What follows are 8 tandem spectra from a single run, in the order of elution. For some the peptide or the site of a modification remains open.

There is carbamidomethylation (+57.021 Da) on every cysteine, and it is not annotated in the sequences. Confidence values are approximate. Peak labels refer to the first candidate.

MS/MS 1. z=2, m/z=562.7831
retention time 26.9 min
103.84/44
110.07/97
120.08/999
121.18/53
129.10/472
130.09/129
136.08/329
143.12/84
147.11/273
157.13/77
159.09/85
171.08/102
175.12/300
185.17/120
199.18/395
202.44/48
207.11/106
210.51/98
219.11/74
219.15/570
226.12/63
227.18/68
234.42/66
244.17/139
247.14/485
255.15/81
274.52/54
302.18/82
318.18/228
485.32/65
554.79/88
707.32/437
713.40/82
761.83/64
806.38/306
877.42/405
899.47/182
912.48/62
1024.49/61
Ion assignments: 120.08 imm. F, 175.12 y1, 219.11 int FA, 219.15 a2, 247.14 b2, 255.15 y2-NH3, 318.18 b3, 707.32 y6, 806.38 y7, 877.42 y8, 1024.49 y9
Sequence: VFAVSTCSPR with an M+1 precursor [0.99]
Modified residues: only the fixed ones
Chemical formula: C48H78N14O15S
Calculated monoisotopic mass: 1122.5492 Da
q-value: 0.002
Species: Phaeodactylum tricornutum
Residues whose order the peaks leave open: S5-P9

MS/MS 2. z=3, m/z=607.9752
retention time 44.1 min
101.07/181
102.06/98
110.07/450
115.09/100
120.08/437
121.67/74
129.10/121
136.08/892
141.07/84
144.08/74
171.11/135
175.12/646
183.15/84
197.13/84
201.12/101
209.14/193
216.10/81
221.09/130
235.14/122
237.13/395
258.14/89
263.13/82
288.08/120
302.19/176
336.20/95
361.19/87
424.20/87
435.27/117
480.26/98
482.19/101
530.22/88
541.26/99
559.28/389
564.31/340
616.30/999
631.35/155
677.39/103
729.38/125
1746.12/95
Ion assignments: 101.07 imm. Q, 102.06 imm. E, 110.07 imm. H, 171.11 int LG, 175.12 y1, 209.14 a2, 237.13 b2, 288.08 int GDD, 336.20 b3, 361.19 y3, 435.27 b4, 559.28 y5, 564.31 b5, 616.30 y6, 677.39 b6, 729.38 y7
Sequence: HVVVELGDDQLGPTGER with an M+1 precursor [0.98]
Modified residues: none
Chemical formula: C77H125N23O28
Calculated monoisotopic mass: 1819.9064 Da
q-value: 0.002
Species: Phaeodactylum tricornutum
Residues whose order the peaks leave open: H1-V2, G7-Q10, P13-T14, G15-E16

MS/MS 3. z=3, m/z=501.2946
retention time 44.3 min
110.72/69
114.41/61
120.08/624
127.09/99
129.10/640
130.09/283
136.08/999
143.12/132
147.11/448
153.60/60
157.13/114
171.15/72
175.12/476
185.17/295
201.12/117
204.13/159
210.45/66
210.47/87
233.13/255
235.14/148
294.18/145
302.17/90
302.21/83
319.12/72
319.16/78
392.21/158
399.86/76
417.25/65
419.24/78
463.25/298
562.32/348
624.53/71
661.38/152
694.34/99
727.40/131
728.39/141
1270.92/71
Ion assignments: 129.10 y1-H2O, 130.09 y1-NH3, 147.11 y1, 204.13 y2, 392.21 y4, 463.25 y5, 562.32 y6, 661.38 y7, 727.40 b7
Sequence: VKEEGIAIVVASTGK with an M+1 precursor [0.99]
Modified residues: none
Chemical formula: C66H117N17O22
Calculated monoisotopic mass: 1499.8559 Da
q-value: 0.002
Species: Phaeodactylum tricornutum
Residues whose order the peaks leave open: V1-A7, S12-T13

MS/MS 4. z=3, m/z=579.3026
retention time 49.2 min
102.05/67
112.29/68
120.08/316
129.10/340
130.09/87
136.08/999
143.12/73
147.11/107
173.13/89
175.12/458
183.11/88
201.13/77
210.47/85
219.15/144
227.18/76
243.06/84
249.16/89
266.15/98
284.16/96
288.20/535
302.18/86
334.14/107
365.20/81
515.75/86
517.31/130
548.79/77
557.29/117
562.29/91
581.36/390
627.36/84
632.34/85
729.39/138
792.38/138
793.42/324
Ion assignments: 102.05 imm. E, 136.08 imm. Y, 175.12 y1, 288.20 y2, 365.20 y6++, 517.31 y4, 562.29 b4, 632.34 y5, 729.39 y6, 792.38 b6
Sequence: RYEITEITPDTQIR with an M+1 precursor [0.90]
Modified residues: none
Chemical formula: C75H123N21O26
Calculated monoisotopic mass: 1733.8948 Da
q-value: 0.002
Species: Phaeodactylum tricornutum
Residues whose order the peaks leave open: R1-I4, T5-E6, I7-T8, T11-Q12

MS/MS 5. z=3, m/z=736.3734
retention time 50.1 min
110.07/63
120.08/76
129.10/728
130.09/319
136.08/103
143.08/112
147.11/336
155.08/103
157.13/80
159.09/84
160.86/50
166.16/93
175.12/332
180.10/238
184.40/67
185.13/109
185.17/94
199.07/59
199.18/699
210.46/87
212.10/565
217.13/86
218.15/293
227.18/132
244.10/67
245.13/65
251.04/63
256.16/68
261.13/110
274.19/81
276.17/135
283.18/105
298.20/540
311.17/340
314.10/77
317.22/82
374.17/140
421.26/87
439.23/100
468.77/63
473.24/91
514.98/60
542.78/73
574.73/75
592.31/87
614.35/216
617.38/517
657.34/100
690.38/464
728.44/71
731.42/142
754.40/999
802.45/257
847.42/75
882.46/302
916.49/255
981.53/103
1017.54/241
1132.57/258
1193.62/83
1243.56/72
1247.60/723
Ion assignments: 120.08 imm. F, 129.10 y1-H2O, 130.09 y1-NH3, 143.08 b2, 147.11 y1, 159.09 imm. W, 218.15 y2, 256.16 b3, 317.22 y3, 690.38 y6, 847.42 y14++
Sequence: AAIEQSEKDEWTKPFEVAK with an M+1 precursor [0.90]
Modified residues: none
Chemical formula: C99H152N24O33
Calculated monoisotopic mass: 2205.0954 Da
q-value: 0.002
Species: Phaeodactylum tricornutum
Residues whose order the peaks leave open: E4-Q5, S6-K13, P14-E16

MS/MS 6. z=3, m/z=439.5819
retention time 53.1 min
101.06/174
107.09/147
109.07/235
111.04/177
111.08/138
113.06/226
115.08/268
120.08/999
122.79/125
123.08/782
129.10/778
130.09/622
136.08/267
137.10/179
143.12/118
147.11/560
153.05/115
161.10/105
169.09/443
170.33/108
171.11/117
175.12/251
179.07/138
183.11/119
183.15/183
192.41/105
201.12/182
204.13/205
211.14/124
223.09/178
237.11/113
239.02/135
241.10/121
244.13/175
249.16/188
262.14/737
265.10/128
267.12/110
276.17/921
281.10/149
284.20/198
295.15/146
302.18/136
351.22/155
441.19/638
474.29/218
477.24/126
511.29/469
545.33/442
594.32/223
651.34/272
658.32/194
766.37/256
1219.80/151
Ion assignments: 129.10 y1-H2O, 130.09 y1-NH3, 147.11 y1, 244.13 b2, 262.14 y2, 284.20 int LAV, 474.29 y4, 511.29 b5, 545.33 y5, 594.32 y11++, 658.32 b6
Sequence: KDPIGM(ox)LAVLDK with an M+1 precursor [0.99]
Modified residues: oxidation on M6
Chemical formula: C58H102N14O18S
Calculated monoisotopic mass: 1314.7217 Da
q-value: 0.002
Species: Phaeodactylum tricornutum
Residues whose order the peaks leave open: P3-G5, V9-L10

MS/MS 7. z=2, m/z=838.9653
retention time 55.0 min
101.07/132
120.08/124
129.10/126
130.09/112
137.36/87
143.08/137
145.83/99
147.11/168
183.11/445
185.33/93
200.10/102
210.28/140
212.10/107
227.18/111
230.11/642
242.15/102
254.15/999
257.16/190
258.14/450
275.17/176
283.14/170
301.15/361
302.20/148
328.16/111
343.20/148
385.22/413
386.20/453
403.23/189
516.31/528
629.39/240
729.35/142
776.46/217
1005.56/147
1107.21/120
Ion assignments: 101.07 imm. Q, 120.08 imm. F, 129.10 y1-H2O, 130.09 y1-NH3, 143.08 int AA, 147.11 y1, 183.11 b2-H2O, 200.10 int AQ, 212.10 int QT-H2O, 227.18 int LL, 230.11 int QT, 242.15 int LQ, 254.15 b3-H2O, 257.16 y2-H2O, 258.14 y2-NH3, 275.17 y2, 328.16 int AQQ, 343.20 b4, 385.22 y3-H2O, 386.20 y3-NH3, 403.23 y3, 516.31 y4, 629.39 y5, 776.46 y6, 1005.56 y8
Sequence: LSAAAQQTQFLLQQK with an M+2 precursor [0.98]
Modified residues: none
Chemical formula: C74H123N21O23
Calculated monoisotopic mass: 1673.9101 Da
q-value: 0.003
Species: Phaeodactylum tricornutum
Residues whose order the peaks leave open: L1-A4, A5-Q7, T8-Q9

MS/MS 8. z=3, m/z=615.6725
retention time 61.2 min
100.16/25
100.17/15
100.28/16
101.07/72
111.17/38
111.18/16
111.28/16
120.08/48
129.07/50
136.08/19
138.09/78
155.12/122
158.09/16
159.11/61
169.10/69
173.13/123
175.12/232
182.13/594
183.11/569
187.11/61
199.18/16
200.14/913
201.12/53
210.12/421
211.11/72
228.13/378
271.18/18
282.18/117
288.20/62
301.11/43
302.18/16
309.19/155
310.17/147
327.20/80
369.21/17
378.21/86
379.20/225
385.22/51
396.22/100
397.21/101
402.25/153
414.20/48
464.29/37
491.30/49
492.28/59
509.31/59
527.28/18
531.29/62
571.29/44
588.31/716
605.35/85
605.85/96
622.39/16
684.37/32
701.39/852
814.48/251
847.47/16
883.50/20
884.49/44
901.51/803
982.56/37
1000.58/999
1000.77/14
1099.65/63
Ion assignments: 101.07 imm. Q, 158.09 y1-NH3, 175.12 y1, 228.13 int VAG, 531.29 y5, 684.37 y7-NH3, 701.39 y7, 814.48 y8, 883.50 y9-H2O, 884.49 y9-NH3, 901.51 y9
Sequence: ITQPGSSVATSLVAGEAVR with an M+2 precursor [0.70]; alternatively ITQPGSSVATSLVAEGAVR with an M+2 precursor [0.15]
These differ by one swap of neighbours.

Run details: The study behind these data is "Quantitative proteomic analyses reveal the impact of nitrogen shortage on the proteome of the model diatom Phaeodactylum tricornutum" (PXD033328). The sample comes from Phaeodactylum tricornutum. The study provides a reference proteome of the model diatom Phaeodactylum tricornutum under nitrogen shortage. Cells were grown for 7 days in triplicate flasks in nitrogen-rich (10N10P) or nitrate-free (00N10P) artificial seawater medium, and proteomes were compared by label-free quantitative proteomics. 20 µg protein stacked in NuPAGE gel, in-gel trypsin digestion, tip-based strong cation exchange into 4 fractions, C18 desalting; nanoLC (Reprosil C18, 140 min gradient) on Q Exactive HF, data-dependent MS/MS. Experimental condition: strain: Pt1 CCMP2561; material: cells; time: 7 days. Enzyme used for proteolysis: trypsin. Setup: Q Exactive HF, HCD.